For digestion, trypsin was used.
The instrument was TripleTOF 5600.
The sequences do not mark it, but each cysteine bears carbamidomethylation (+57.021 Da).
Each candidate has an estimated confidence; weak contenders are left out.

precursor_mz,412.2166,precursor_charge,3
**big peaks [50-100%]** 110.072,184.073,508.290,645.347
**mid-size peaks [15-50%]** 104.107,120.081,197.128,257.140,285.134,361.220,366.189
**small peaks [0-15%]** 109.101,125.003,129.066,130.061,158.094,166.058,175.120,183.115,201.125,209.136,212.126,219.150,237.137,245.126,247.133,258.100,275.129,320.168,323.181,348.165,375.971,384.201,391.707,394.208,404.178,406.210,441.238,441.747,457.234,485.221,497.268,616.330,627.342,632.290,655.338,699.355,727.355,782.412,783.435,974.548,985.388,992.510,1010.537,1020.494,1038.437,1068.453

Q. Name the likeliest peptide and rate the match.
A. (pyro)-QLEVHHFVSR
How sure: 99%

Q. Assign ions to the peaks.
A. immonium H 110.072, y4 508.290, y5 645.347, immonium F 120.081, y3 361.220, internal HF-CO 257.140, internal HF 285.134, a2 197.128, y6(2+) 391.707, y1 175.120, internal VH 237.137, internal HFV 384.201, y2-NH3 245.126, y6 782.412, y5(2+) 323.181, y5-H2O 627.342, parent-H2O(3+) 406.210, y1-NH3 158.094, y7(2+) 441.238, y8-H2O 992.510, b6 727.355, a6 699.355

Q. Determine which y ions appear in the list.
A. y1, y3, y4, y5, y6 and y7.

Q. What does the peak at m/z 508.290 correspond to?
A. The signal at m/z 508.290 corresponds to y4, namely the last 4 residues (FVSR), charge 1+.

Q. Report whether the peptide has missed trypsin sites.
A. None present.